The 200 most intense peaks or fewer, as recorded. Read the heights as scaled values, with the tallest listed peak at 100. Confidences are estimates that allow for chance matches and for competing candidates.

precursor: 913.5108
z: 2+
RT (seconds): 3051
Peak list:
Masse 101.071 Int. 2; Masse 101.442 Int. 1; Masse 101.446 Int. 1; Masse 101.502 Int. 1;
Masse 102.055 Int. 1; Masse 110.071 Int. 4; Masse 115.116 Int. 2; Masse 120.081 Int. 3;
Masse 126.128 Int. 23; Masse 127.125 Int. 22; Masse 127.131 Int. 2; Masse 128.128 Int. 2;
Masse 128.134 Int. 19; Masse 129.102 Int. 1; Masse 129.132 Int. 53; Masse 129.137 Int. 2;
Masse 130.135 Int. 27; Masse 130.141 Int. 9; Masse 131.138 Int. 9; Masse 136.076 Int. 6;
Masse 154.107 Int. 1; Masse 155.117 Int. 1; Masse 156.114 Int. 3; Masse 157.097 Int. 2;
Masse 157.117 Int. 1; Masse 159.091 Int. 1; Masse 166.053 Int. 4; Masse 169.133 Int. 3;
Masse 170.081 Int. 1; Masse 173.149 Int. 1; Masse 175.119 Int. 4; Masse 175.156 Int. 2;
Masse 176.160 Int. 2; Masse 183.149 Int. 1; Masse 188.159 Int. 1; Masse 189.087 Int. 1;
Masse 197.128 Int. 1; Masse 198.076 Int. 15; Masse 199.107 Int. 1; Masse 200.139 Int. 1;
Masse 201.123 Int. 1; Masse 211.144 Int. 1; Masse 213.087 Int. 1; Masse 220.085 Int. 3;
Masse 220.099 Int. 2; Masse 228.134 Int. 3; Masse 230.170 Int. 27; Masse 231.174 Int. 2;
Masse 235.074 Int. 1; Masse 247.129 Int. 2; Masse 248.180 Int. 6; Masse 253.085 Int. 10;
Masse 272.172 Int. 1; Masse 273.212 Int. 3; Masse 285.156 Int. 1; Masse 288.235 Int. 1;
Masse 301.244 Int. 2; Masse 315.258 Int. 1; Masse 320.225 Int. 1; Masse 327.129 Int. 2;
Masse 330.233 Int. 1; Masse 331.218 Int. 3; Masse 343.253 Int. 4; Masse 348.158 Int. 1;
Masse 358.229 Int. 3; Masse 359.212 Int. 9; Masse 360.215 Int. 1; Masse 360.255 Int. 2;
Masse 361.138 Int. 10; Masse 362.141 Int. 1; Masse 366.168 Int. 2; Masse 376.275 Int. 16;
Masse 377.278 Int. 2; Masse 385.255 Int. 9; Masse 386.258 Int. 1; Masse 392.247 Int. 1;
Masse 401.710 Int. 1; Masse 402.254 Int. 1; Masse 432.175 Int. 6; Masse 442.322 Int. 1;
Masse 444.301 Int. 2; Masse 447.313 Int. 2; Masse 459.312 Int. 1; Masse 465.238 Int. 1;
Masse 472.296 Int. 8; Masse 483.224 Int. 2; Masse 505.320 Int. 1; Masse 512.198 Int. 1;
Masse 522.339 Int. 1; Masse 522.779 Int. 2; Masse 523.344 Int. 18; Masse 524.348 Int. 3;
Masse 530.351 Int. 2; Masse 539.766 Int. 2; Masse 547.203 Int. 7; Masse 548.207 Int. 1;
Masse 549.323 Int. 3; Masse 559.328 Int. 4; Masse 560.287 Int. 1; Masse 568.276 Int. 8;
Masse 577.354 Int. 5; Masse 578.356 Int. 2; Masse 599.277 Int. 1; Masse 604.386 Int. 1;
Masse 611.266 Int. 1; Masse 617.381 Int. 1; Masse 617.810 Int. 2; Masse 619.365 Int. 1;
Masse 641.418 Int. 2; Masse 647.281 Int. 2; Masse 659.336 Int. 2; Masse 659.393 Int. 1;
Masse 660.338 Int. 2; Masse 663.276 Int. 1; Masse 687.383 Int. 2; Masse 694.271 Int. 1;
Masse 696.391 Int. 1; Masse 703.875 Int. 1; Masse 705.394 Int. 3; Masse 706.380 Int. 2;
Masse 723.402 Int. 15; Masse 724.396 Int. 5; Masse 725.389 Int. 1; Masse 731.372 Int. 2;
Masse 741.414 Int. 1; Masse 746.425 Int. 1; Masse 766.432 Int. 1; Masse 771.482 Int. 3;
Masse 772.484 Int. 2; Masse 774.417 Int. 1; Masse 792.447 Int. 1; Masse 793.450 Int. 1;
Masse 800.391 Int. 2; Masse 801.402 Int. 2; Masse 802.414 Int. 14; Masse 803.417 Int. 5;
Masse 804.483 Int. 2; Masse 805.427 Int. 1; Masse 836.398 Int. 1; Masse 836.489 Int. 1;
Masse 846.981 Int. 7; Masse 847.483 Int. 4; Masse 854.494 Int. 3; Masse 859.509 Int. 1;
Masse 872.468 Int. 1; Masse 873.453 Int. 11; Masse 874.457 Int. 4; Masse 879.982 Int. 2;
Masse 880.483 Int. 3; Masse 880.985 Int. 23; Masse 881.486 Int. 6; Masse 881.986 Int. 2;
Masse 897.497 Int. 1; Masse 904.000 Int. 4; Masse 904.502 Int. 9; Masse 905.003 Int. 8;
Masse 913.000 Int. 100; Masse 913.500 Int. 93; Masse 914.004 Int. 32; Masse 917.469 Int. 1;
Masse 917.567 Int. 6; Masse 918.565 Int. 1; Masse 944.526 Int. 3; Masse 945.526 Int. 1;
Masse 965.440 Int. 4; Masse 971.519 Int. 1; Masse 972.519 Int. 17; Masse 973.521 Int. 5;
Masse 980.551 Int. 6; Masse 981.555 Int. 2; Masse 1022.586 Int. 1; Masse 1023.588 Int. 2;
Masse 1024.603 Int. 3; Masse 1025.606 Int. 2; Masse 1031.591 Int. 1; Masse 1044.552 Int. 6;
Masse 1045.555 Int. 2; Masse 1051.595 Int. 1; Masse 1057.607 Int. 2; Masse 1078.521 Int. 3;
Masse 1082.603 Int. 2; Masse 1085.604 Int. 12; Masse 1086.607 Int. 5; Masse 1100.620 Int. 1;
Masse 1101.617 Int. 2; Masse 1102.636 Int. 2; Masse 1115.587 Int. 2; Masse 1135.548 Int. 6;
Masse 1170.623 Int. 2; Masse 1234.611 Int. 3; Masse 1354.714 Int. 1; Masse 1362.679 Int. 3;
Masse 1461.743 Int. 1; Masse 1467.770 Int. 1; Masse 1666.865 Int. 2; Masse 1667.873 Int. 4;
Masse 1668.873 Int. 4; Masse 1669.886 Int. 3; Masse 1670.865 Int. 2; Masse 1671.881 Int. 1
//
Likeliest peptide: [+229.1629]-ELSQDAVLW[+31.9898]FK[+229.1629]
How sure: 90%
Modified residues: a TMT 6/10/11-plex tag on the N-terminus, dioxidation on W9 and a TMT 6/10/11-plex tag on K11
Calculated monoisotopic mass: 1825.0027 Da
Intensity explained: 40%
Backbone bonds with an ion: 10 of 10
Protein match: DUF4198 domain-containing protein (DQK91_18590, A0A6P1ZCS2)
Organism: Oceanidesulfovibrio marinus
Observed mass: 1825.007 Da
Peaks accounted for: immonium Q 101.071, immonium E 102.055, immonium F 120.081, reporter 126.128, reporter 127.125, reporter 127.131, reporter 128.128, reporter 128.134, reporter 129.132, reporter 129.137, reporter 130.135, reporter 130.141, reporter 131.138, immonium W 159.091, intact tag 230.170, intact tag isotope 231.174, a1 331.218, b1 359.212, b1 isotope 360.215, y1 376.275, y1 isotope 377.278, a2 444.301, b2 472.296, y2 523.344, y2 isotope 524.348, b3 559.328, a4 659.393, b4 687.383, y3-H2O 723.402, y3 741.414, a5 774.417, b5 802.414, b5 isotope 803.417, y4-H2O 836.489, y4 854.494, b6 873.453, b6 isotope 874.457, prec-H2O++ 904.502, prec-H2O++ isotope 905.003, a7 944.526, a7 isotope 945.526, b7 972.519, b7 isotope 973.521, y6 1024.603, y6 isotope 1025.606, a8 1057.607, b8 1085.604, b8 isotope 1086.607, y9 1354.714

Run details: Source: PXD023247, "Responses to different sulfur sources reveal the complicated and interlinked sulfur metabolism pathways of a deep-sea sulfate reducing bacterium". The sample was prepared from Oceanidesulfovibrio marinus. The sample: run type: fraction series; strain: CS1; material: cells. Peptides were generated by digestion with trypsin. The mass spectrometer used was Q Exactive Plus, with HCD as the fragmentation method.